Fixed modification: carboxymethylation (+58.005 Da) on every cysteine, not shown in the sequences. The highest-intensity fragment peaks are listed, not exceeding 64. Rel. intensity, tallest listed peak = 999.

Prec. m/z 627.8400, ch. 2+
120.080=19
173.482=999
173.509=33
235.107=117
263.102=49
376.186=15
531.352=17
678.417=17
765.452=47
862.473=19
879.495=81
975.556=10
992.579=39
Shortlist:
1. DFLNSFGTLLK, 0.99
PTMs: none
Explained intensity: 29%
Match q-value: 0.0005
Stretches of unproven order: D1-F2, G7-K11
Fragment ions: 120.080 imm F | 235.107 a2 | 263.102 b2 | 376.186 b3 | 531.352 y5 | 678.417 y6 | 765.452 y7 | 862.473 y8-NH3 | 879.495 y8 | 975.556 y9-NH3 | 992.579 y9

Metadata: organism=Sus scrofa. The peptides result from digestion with trypsin. Acquisition was done on Orbitrap Fusion.